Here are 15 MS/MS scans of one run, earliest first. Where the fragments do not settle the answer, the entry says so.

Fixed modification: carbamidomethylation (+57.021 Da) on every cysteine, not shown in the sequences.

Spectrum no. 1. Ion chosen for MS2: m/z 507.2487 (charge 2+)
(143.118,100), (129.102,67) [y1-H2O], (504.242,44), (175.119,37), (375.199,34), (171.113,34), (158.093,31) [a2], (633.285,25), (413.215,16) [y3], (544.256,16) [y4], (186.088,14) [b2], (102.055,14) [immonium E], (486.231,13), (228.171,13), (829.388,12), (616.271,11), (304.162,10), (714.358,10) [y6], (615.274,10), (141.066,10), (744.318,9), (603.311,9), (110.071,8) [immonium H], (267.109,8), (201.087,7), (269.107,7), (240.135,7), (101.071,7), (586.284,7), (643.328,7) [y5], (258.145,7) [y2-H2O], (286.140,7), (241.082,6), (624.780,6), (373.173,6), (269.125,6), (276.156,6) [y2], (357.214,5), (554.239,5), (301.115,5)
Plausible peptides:
#1 NANAVMHEK (90%)
Monoisotopic mass: 1012.4760 Da
Explained intensity: 30%
Observed mass: 1012.483 Da

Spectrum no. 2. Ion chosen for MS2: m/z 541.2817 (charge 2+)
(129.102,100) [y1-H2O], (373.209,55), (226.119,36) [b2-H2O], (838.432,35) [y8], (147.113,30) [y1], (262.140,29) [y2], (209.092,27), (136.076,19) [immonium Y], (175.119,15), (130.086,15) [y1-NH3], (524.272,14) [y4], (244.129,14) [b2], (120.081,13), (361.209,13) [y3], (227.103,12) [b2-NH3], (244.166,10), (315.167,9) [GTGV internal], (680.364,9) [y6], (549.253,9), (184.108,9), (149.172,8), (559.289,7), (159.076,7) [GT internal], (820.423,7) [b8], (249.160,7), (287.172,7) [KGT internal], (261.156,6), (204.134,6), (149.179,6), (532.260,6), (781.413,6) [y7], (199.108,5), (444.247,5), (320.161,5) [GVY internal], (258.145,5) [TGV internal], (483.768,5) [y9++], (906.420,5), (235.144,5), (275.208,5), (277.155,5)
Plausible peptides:
#1 DKGTGVYVDK (99%)
Monoisotopic mass: 1080.5451 Da
Explained intensity: 64%
Observed mass: 1080.549 Da

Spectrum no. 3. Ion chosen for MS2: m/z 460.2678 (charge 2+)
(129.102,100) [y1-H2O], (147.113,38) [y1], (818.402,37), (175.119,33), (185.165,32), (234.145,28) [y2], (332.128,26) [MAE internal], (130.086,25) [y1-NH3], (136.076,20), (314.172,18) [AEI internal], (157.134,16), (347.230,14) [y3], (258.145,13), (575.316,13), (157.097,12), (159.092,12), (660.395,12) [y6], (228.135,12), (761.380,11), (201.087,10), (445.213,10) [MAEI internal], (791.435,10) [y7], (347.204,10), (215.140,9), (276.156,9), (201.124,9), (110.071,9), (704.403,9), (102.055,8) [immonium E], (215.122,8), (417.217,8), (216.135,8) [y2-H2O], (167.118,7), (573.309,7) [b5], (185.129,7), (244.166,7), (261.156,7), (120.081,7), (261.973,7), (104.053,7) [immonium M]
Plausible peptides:
#1 KMAEIISK (99%)
Monoisotopic mass: 918.5208 Da
Explained intensity: 48%
Observed mass: 918.521 Da

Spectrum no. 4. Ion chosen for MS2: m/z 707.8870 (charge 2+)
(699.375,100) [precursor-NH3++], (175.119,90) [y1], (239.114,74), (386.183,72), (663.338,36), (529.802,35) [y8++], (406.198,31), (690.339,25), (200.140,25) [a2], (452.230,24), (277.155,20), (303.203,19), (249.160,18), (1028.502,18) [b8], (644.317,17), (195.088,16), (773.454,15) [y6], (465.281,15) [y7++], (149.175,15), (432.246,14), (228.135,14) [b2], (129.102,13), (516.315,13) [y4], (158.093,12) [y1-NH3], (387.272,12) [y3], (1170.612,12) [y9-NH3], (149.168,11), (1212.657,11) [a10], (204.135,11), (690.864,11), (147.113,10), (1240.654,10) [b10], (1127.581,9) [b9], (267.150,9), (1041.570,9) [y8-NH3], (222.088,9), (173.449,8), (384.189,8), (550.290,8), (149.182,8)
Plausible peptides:
#1 NLEERKEEVIR (99%)
Monoisotopic mass: 1413.7576 Da
Explained intensity: 45%
Observed mass: 1413.759 Da

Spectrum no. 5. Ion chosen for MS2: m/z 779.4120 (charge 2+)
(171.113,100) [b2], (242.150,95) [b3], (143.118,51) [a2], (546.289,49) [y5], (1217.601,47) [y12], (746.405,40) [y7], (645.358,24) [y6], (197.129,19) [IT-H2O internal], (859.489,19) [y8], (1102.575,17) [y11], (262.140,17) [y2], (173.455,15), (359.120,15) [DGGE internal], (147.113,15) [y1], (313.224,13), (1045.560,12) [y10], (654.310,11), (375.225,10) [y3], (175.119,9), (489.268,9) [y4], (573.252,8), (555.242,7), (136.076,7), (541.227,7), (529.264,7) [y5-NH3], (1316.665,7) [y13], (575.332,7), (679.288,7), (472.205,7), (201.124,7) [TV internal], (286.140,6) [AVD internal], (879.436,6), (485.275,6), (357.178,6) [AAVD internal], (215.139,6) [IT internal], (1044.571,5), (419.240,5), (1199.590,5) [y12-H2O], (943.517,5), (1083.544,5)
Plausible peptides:
#1 VAAVDGGEITVGNLDK (99%)
Monoisotopic mass: 1556.8046 Da
Explained intensity: 82%
Observed mass: 1556.809 Da

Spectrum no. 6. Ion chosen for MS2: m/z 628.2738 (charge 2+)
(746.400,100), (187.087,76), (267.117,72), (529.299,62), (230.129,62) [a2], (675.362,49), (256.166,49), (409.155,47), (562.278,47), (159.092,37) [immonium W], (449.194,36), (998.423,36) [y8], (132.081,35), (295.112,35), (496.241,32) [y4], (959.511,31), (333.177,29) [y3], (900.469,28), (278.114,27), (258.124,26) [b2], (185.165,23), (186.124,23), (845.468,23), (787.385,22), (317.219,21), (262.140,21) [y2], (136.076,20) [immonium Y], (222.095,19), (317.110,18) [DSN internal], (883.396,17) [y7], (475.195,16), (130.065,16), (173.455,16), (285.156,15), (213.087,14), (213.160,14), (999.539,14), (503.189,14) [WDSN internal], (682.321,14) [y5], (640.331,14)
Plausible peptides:
#1 AWDSNWYADK (99%)
Monoisotopic mass: 1254.5306 Da
Explained intensity: 26%
Observed mass: 1254.533 Da
Looks chimeric with: MYNVAIIGCGR (2+), giving b2 at 295.11, b3 at 409.16, y4 at 449.19, y5 at 562.28, y6 at 675.36, y7 at 746.40, y8 at 845.47, y9 at 959.51

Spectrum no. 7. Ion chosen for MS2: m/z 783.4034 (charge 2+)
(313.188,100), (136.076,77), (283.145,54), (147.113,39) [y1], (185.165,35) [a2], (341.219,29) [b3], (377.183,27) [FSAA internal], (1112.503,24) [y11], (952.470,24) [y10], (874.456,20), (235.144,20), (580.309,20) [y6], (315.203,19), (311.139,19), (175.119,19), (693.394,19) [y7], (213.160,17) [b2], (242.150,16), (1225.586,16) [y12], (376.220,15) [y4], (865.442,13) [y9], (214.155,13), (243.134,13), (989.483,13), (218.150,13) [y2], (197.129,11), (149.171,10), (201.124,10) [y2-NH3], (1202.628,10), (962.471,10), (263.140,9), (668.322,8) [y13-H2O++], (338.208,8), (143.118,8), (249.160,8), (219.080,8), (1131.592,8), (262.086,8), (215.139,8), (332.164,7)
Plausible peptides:
#1 VIQLCSGDLGFSAAK (99%)
Monoisotopic mass: 1564.7919 Da
Explained intensity: 38%
Observed mass: 1564.792 Da

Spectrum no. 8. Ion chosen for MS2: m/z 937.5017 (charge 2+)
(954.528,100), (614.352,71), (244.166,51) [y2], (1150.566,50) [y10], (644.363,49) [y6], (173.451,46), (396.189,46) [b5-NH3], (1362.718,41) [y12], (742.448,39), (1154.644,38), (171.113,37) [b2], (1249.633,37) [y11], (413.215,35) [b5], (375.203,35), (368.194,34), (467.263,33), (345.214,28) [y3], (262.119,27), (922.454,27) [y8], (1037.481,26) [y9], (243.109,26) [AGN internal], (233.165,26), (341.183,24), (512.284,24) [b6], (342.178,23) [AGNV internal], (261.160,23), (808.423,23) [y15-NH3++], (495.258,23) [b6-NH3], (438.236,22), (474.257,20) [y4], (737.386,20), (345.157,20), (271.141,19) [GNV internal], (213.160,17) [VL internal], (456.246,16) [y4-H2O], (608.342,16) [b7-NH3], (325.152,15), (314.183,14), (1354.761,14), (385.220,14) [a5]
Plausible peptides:
#1 VAAGNVLVLDYDGIETPK (99%)
Monoisotopic mass: 1872.9833 Da
Explained intensity: 52%
Observed mass: 1872.989 Da

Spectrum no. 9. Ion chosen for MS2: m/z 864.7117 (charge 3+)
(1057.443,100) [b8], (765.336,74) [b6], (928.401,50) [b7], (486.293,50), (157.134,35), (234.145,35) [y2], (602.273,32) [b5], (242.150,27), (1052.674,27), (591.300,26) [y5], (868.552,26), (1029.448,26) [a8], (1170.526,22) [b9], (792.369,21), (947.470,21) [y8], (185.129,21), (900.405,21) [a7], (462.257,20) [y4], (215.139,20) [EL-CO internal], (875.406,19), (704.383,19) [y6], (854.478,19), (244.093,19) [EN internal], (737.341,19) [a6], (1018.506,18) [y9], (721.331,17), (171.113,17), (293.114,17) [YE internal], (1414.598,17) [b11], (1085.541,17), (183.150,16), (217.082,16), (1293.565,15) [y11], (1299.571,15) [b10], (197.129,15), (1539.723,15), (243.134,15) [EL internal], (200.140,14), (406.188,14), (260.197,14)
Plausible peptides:
#1 RMENAYYELEDCANEIEDISK (99%)
Monoisotopic mass: 2591.1156 Da
Explained intensity: 60%
Observed mass: 2591.113 Da

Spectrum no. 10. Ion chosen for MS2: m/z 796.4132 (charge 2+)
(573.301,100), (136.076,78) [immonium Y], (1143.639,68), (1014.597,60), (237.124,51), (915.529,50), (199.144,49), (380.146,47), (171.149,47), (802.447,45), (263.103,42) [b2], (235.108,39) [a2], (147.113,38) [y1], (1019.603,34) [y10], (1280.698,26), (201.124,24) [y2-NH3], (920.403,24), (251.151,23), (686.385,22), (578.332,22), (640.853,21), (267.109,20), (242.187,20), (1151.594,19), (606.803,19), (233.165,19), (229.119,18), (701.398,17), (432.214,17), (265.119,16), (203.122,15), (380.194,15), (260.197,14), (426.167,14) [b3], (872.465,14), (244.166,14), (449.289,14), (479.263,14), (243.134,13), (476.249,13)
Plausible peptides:
#1 DFYFPLNHGGLLAK (90%)
Monoisotopic mass: 1590.8195 Da
Explained intensity: 22%
Observed mass: 1590.812 Da

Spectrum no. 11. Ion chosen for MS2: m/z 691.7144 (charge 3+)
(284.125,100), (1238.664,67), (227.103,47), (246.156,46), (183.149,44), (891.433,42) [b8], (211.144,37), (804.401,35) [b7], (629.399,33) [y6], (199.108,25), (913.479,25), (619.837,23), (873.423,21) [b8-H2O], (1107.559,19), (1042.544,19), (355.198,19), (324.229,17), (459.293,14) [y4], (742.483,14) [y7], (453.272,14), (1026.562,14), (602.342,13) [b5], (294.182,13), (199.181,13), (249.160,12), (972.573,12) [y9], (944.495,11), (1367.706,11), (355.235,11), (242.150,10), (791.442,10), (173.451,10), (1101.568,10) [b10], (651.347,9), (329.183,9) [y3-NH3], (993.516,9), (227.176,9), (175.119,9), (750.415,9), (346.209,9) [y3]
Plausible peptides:
#1 RFQGLSDSPLTELGIIQAK (90%)
Monoisotopic mass: 2072.1266 Da
Explained intensity: 24%
Observed mass: 2072.121 Da
Looks chimeric with: LLQIYVEAIYR (2+), giving y1 at 175.12, b2 at 227.18, b3 at 355.24, y5 at 651.35, y6 at 750.42, y7 at 913.48, y8 at 1026.56

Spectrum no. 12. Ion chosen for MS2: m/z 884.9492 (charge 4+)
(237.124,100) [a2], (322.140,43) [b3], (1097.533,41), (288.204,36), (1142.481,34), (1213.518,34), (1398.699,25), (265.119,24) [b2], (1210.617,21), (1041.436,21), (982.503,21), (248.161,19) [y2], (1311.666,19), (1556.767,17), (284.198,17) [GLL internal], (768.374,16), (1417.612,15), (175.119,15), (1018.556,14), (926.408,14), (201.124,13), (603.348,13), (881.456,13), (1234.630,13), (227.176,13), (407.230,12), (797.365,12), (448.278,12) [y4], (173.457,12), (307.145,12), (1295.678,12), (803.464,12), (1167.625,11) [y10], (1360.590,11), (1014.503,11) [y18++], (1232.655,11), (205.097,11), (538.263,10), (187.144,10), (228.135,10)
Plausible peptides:
#1 TYGLLVYDKIDDISYGSTIDHDLYTNLSLTK (60%)
Observed mass: 3535.768 Da

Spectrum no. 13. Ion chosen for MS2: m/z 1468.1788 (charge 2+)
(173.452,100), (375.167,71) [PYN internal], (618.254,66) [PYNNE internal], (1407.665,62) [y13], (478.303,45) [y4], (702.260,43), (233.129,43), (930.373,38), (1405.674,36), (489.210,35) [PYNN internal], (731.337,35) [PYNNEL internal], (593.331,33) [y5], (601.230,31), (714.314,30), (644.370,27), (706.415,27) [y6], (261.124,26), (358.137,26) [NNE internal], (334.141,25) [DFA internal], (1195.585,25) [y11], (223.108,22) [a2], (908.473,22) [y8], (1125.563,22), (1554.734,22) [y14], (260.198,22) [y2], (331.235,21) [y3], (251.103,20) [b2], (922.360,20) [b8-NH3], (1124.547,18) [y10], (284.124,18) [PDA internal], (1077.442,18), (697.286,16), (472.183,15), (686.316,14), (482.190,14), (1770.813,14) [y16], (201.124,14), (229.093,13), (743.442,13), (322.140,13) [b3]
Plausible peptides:
#1 SYAPYNNELLSEFPDASESDIDFAIK (99%)
Monoisotopic mass: 2934.3447 Da
Explained intensity: 56%
Observed mass: 2934.343 Da

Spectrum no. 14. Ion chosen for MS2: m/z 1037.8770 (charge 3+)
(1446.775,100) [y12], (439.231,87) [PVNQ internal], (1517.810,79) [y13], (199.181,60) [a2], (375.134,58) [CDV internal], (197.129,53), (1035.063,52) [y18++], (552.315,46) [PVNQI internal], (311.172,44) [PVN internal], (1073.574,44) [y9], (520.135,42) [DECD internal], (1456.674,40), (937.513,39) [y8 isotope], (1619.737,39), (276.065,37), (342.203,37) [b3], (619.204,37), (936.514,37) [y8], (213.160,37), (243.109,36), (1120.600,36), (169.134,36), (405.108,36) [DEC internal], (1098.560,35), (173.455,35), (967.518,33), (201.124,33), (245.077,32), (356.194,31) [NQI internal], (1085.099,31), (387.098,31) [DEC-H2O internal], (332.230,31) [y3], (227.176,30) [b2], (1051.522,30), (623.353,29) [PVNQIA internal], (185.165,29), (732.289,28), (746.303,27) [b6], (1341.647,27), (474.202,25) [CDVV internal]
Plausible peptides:
#1 LLDECDVVVPVNQIAPYLHYVNEVGKK (90%)
Monoisotopic mass: 3110.6111 Da
Explained intensity: 59%
Observed mass: 3110.609 Da

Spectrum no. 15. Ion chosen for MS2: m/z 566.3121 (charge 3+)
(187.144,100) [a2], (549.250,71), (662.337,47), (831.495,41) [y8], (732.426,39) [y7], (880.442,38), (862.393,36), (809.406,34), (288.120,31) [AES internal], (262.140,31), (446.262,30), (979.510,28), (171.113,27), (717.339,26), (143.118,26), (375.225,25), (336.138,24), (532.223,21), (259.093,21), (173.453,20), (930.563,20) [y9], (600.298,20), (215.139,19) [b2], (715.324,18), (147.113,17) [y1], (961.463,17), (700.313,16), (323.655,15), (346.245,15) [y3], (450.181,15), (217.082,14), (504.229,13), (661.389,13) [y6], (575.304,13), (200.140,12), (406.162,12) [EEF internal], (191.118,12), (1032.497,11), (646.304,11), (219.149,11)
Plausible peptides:
#1 TLEEFFVVAESVAKK (99%)
Monoisotopic mass: 1695.9083 Da
Explained intensity: 30%
Observed mass: 1695.914 Da
Looks chimeric with: MGFVNPAVAFSEALDK (3+), giving y2 at 262.14, b3 at 336.14, y3 at 375.23, y4 at 446.26, b5 at 549.25, y5 at 575.30, b6 at 646.30, y6 at 662.34, b7 at 717.34, y7 at 809.41, y8 at 880.44, y9 at 979.51

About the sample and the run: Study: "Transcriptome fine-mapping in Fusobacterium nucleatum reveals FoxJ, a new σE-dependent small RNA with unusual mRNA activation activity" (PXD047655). In terms of species, the sample is from Fusobacterium nucleatum subsp. nucleatum ATCC 23726. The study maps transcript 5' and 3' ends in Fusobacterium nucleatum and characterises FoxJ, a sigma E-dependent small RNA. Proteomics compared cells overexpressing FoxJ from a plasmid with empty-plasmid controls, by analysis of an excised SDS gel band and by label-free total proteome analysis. Sample details: strain: ATCC 23726; material: cells; genome: NZ_CP028109.1. Proteins were subjected to digestion with trypsin. The instrument was Orbitrap Fusion, and the fragmentation method was HCD.